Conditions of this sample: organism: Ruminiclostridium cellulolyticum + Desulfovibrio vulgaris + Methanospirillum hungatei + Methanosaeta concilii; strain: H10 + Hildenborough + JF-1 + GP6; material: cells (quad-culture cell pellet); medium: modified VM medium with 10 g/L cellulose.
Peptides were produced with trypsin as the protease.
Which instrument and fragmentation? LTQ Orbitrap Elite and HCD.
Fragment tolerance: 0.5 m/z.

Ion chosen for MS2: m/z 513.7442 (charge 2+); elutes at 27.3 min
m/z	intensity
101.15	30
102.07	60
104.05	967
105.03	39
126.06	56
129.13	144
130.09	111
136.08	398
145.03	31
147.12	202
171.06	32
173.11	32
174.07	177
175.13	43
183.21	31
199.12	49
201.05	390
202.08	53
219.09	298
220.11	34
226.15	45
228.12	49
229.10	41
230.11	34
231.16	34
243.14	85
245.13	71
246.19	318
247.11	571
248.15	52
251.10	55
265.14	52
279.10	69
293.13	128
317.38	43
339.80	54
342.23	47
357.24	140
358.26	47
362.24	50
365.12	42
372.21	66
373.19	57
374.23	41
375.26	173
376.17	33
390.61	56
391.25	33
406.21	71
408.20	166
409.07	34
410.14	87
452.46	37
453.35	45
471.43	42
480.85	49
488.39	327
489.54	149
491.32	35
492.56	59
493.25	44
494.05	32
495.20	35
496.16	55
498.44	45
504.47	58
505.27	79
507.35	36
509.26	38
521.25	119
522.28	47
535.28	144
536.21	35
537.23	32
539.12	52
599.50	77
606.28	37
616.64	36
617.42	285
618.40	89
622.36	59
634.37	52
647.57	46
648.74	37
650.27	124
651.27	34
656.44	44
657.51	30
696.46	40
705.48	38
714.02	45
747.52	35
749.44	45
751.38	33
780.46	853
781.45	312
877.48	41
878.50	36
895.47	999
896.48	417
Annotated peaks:
147.12  y1
246.19  y2
375.26  y3
488.39  y4
617.42  y5
780.46  y6
895.47  y7
247.11  b2
410.14  b3
539.12  b4
129.13  y1-H2O
357.24  y3-H2O
877.48  y7-H2O
521.25  b4-H2O
634.37  b5-H2O
219.09  a2
136.08  imm Y
376.17  y3 iso1
618.40  y5 iso1
781.45  y6 iso1
896.48  y7 iso1
Likeliest peptide: MN(deam)YEIEVK (confidence 0.99)
Modifications: deamidation on N2
Chemical formula: C45H71N9O16S
Share of listed intensity explained: 52%
Bond coverage: 7 of 7